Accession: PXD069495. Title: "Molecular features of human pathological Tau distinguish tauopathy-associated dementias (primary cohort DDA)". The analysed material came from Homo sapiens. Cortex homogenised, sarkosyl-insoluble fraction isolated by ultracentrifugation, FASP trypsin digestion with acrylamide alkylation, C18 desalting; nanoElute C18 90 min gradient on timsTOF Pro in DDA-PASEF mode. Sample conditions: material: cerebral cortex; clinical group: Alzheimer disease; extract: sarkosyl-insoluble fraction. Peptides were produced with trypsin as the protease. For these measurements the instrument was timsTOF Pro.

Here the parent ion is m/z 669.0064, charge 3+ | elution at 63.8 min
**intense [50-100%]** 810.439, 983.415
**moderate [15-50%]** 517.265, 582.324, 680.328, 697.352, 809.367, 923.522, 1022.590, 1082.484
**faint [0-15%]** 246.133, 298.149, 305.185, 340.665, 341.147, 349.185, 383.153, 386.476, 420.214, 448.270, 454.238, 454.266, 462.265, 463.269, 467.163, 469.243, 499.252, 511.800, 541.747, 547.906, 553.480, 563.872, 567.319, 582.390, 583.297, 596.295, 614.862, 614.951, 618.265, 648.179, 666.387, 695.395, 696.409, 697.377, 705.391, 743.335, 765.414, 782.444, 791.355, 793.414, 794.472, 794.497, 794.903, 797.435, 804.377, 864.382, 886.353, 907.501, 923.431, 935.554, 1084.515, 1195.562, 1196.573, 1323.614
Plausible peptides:
  DIKPENLLVC[Propionamide]EYPDGTK | 99%
Formula: C88H141N21O30S | Share of listed intensity explained: 78% | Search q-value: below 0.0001 | Organism: Homo sapiens | Neutral mass: 2003.997 Da | Residues the ladder does not order: D1-P4, E5-N6, G15-K17
Peaks accounted for: 305.185 [y3]; 420.214 [y4]; 517.265 [y5]; 680.328 [y6]; 340.665 [y6++]; 809.367 [y7]; 983.415 [y8]; 1082.484 [y9]; 541.747 [y9++]; 1195.562 [y10]; 454.266 [b4]; 697.352 [b6]; 349.185 [b6++]; 810.439 [b7]; 923.522 [b8]; 462.265 [b8++]; 1022.590 [b9]; 511.800 [b9++]; 793.414 [b13++]; 499.252 [y5-H2O]; 791.355 [y7-H2O]; 782.444 [a7]; 341.147 [int PEN]; 467.163 [int C[Propionamide]EY]; 469.243 [int KPEN]; 567.319 [int PENLL]; 666.387 [int PENLLV]; 1196.573 [y10 13C]